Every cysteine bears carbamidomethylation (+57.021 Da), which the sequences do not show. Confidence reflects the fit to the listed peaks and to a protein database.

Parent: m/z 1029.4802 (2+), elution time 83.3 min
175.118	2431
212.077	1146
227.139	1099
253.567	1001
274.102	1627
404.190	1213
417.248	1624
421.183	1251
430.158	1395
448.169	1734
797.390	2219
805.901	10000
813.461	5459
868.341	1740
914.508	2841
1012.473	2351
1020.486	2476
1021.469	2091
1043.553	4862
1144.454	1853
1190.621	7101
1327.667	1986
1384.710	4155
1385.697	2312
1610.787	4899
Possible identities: {"SSSADPEGHFETPIWIER": 0.99}
Molecular formula: C91H132N24O31
Monoisotopic mass: 2056.9490 Da
Mass error: -1.5 ppm
Explained intensity: 84%
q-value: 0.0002
Source protein: Neutral alpha-glucosidase AB (GANAB, Q14697)
Protein positions: 874-891
Taxon: Homo sapiens
Precursor neutral mass: 2056.946 Da
Specificity: one end was not made by the enzyme
Order taken from the database: S1-D5, P6-E7, P13-W15, I16-E17
Peaks accounted for: 175.118 y1 +R, 417.248 y3 +IE, 813.461 y6 +PIW, 914.508 y7 +T, 1043.553 y8 +E, 1190.621 y9 +F, 1327.667 y10 +H, 1384.710 y11 +G, 1610.787 y13 +PE, 805.901 y13++, 448.169 b5, 868.341 b9, 1144.454 b11 +FE, 797.390 y13-NH3++, 430.158 b5-H2O, 1020.486 prec-H2O++, 274.102 int SAD, 421.183 int PEGH

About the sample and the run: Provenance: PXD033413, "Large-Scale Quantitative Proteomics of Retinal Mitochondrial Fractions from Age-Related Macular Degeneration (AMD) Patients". Sampled organism(s): Homo sapiens. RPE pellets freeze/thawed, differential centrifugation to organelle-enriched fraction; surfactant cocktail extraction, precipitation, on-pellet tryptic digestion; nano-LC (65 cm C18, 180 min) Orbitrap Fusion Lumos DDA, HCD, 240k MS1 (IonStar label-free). Sample details: material: retinal pigment epithelium, organelle-enriched fraction; clinical group: early AMD (Minnesota Grading System stage 2). Proteolysis: trypsin. Measured on Orbitrap Fusion Lumos.